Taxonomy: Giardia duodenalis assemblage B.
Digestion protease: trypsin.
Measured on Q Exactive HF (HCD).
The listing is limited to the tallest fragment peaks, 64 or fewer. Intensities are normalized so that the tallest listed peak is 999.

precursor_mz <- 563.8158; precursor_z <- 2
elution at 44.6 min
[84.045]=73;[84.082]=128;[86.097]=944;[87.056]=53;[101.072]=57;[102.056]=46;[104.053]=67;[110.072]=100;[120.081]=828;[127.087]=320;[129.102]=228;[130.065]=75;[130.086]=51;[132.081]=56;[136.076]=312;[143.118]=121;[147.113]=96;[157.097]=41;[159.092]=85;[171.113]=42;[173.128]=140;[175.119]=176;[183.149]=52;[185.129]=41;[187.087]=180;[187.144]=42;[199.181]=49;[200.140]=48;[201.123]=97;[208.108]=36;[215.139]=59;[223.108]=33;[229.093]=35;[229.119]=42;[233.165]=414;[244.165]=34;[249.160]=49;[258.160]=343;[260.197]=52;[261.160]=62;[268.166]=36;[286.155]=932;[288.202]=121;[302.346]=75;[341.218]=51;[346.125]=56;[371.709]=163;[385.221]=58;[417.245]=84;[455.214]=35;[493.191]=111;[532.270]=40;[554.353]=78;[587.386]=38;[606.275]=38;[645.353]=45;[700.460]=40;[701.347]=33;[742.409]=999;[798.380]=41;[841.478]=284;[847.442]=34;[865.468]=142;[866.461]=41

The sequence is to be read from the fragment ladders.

The precursor sits at m/z 563.8158 with charge 2+, so the neutral mass is 1125.617 Da.

y ladder as read from the C-terminus, with water plus a proton (19.018) as the base:
y1 175.119: +156.101 = R
y2 288.202: +113.083 = L/I
y3 417.245: +129.043 = E
y4 532.270: +115.025 = D
y5 645.353: +113.083 = L/I
y6 742.409: +97.056 = P
y7 841.478: +99.069 = V
Last y ion to MH+: 285.15 = possibly E + R, or V + W (order not shown)

b ladder (N-terminus first), start = proton (1.007):
b2 286.155: +285.148 = possibly E + R, or V + W (order not shown)
b3 385.221: +99.066 = V

Partial sequence: (285.148 Da)VPLDELR. Mass does not tell L from I, so L stands for either.

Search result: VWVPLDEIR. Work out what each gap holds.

VW weighs 285.148, for the gap of 285.148.
Its calculated mass is 1125.618 Da, and the precursor gives 1125.617.

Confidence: 0.99
Annotated peaks:
- 175.119: y(1)
- 288.202: y(2)
- 417.245: y(3)
- 532.270: y(4)
- 645.353: y(5)
- 742.409: y(6)
- 371.709: y(6)^2
- 841.478: y(7)
- 286.155: b(2)
- 385.221: b(3)
- 258.160: a(2)
- 201.123: internal LD-CO
- 229.119: internal LD
- 455.214: internal PLDE
- 84.045: immonium E-H2O
- 86.097: immonium L/I
- 102.056: immonium E
- 159.092: immonium W